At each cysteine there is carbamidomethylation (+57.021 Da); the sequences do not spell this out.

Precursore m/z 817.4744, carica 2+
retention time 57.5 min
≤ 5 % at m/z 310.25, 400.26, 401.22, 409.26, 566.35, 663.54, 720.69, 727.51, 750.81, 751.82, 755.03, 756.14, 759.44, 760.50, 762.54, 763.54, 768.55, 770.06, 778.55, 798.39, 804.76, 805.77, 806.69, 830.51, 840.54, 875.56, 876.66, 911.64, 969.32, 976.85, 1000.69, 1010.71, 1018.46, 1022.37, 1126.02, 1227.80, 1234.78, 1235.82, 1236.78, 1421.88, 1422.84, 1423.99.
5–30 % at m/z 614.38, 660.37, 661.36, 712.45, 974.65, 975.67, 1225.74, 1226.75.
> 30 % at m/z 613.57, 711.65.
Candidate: VLPVPQK[Acetyl]AVPYPQR
Certainty: confident, 99%
PTMs: acetylation on K7 | Chemical formula: C77H124N20O19 | Calculated monoisotopic mass: 1632.9352 Da | Precursor mass error: -0.6 ppm | Bonds covered: 5 of 13 | Source protein: Beta-casein (CSN2, P02666) | Location: 185-198
Peaks accounted for:
400.26	y3
401.22	y3 iso1
409.26	b4
613.57	y10^2
660.37	y5
661.36	y5 iso1
711.65	y12^2
759.44	y6
760.50	y6 iso1
875.56	b8
974.65	b9
975.67	b9 iso1
1225.74	y10
1226.75	y10 iso1
1234.78	b11
1235.82	b11 iso1
1421.88	y12
1422.84	y12 iso1

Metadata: The enzyme used for digestion was trypsin. How were the spectra acquired? On LTQ Orbitrap Elite, using CID. Fragment tolerance: 0.5 m/z.